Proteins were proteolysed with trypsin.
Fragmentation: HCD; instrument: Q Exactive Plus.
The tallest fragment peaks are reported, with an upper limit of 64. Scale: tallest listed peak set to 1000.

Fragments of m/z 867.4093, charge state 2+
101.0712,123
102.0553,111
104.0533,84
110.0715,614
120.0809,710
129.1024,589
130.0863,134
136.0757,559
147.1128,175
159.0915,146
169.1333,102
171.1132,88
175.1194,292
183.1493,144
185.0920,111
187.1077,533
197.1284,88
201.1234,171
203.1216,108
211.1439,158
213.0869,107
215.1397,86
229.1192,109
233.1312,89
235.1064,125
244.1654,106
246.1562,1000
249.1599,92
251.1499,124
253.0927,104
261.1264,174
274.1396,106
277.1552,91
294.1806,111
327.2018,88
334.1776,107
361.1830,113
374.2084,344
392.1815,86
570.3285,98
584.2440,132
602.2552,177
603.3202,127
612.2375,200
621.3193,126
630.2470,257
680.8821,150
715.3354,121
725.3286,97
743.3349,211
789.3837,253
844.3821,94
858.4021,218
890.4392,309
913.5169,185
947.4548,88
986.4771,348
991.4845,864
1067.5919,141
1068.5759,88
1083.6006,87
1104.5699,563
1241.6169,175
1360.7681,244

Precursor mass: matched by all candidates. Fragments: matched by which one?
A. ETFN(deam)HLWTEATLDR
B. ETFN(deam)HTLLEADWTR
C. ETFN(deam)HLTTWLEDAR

Best fit: C

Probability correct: 98%
Peaks accounted for: 102.0553 a1, 110.0715 imm. H, 120.0809 imm. F, 159.0915 imm. W, 175.1194 y1, 197.1284 LT-H2O internal, 213.0869 b2-H2O, 215.1397 LT internal, 246.1562 y2, 251.1499 HL internal, 253.0927 N(deam)H internal, 361.1830 y3, 602.2552 a5, 603.3202 y5, 612.2375 b5-H2O, 621.3193 y10²⁺, 630.2470 b5, 725.3286 b6-H2O, 743.3349 b6, 789.3837 y6, 844.3821 b7, 858.4021 prec-H2O²⁺, 890.4392 y7, 991.4845 y8, 1104.5699 y9, 1241.6169 y10